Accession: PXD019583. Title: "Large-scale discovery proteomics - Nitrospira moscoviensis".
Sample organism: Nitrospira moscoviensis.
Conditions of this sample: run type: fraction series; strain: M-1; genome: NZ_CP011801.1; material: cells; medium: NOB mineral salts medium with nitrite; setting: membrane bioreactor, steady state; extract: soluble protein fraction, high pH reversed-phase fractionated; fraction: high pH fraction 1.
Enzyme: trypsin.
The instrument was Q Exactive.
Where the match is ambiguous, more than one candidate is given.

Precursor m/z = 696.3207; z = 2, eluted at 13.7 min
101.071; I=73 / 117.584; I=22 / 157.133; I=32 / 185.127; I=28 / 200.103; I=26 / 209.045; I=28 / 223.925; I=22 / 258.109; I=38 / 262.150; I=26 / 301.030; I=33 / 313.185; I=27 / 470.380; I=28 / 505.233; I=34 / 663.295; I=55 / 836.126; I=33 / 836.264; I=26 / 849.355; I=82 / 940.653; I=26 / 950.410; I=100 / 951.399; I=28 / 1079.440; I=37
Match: LAQETGESAENSR [99%]
Formula: C54H90N18O25 | Calculated monoisotopic mass: 1390.6325 Da | Mass error: -4.0 ppm | Bond coverage: 7 of 12 | From protein: DUF4142 domain-containing protein (NITMOv2_2817, A0A0K2GE46) | Protein positions: 137-149 | Residues the ladder does not order: L1-A2, G6-E7, S8-A9, E10-N11, S12-R13
Fragment assignments:
101.071; I=73 (Imm-Q) / 117.584; I=22 (?) / 157.133; I=32 (a_2) / 185.127; I=28 (b_2) / 200.103; I=26 (internal AQ) / 209.045; I=28 (?) / 223.925; I=22 (?) / 258.109; I=38 (internal QE) / 262.150; I=26 (y_2) / 301.030; I=33 (?) / 313.185; I=27 (b_3) / 470.380; I=28 (?) / 505.233; I=34 (y_4) / 663.295; I=55 (y_6) / 836.126; I=33 (?) / 836.264; I=26 (?) / 849.355; I=82 (y_8) / 940.653; I=26 (?) / 950.410; I=100 (y_9) / 951.399; I=28 (?) / 1079.440; I=37 (y_10)